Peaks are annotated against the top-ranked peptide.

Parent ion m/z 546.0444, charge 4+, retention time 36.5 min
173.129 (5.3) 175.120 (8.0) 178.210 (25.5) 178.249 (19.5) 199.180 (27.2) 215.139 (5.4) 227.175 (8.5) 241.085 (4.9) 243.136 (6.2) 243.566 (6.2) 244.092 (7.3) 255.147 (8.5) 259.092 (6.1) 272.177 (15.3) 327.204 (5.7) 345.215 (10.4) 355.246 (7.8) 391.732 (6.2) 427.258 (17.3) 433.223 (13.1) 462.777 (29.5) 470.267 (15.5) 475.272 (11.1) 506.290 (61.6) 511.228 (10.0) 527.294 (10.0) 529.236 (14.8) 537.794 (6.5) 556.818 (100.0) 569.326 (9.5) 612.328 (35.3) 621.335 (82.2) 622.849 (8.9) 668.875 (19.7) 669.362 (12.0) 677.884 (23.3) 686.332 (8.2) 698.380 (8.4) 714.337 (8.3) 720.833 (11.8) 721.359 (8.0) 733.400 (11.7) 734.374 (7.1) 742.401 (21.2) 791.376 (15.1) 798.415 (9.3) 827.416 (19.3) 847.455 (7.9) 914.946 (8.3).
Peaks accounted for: 175.120: y1 +R, 272.177: y2 +P, 527.294: y5 +PGT, 391.732: y7^2 +VR, 427.258: y8^2 +A, 462.777: y9^2 +A, 506.290: y10^2 +S, 556.818: y11^2 +T, 621.335: y12^2 +E, 677.884: y13^2 +L, 742.401: y14^2 +E, 227.175: b2 +II, 470.267: b4 +QD, 569.326: b5 +V, 698.380: b6 +E, 827.416: b7 +E, 255.147: y2-NH3, 612.328: y12-H2O^2, 668.875: y13-H2O^2, 669.362: y13-NH3^2, 733.400: y14-H2O^2, 798.415: y15-NH3^2, 847.455: y16-H2O^2, 199.180: a2, 215.139: internal-EL-CO, 241.085: internal-EE-H2O, 243.136: internal-EL, 244.092: internal-QD, 259.092: internal-EE
Leading candidate: IIQDVEELETSAAVRPGTPR (99%)
PTMs: none
Calculated monoisotopic mass: 2180.1437 Da
Protein match: Uncharacterized protein (I4F81_002466, A0ACC3BQH7)
Precursor neutral mass: 2180.148 Da
Stretches of unproven order: Q3-D4, V14-R15, P16-T18

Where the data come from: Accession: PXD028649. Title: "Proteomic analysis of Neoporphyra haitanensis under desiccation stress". Sample species: Pyropia haitanensis. Sample details: material: thalli; treatment: desiccation to 5% relative water content. Proteins were digested with trypsin. Fragmentation: HCD; instrument: Orbitrap Fusion Lumos.